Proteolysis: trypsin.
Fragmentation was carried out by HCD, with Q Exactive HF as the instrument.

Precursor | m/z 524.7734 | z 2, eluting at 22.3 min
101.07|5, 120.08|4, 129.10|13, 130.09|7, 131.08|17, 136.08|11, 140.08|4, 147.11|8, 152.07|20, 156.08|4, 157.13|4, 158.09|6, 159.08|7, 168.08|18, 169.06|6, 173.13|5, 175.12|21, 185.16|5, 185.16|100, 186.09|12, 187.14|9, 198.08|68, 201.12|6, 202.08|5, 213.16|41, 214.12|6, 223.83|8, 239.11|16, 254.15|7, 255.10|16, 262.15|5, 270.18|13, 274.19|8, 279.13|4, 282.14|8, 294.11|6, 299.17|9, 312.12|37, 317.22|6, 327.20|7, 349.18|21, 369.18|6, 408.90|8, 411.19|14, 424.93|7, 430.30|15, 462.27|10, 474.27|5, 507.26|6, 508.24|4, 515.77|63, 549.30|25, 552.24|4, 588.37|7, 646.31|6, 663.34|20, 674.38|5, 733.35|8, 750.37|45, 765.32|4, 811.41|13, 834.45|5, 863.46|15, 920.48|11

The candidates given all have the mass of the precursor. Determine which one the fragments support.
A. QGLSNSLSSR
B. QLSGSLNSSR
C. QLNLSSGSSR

Answer A: QGLSNSLSSR.

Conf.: 99%
Peaks accounted for:
* 101.07 = a1
* 158.09 = a2
* 168.08 = b2-H2O
* 169.06 = b2-NH3
* 175.12 = y1
* 186.09 = b2
* 262.15 = y2
* 282.14 = b3-NH3
* 299.17 = b3
* 349.18 = y3
* 369.18 = b4-NH3
* 462.27 = y4
* 515.77 = parent-H2O 2+
* 549.30 = y5
* 646.31 = y6-NH3
* 663.34 = y6
* 733.35 = y7-NH3
* 750.37 = y7
* 863.46 = y8
* 920.48 = y9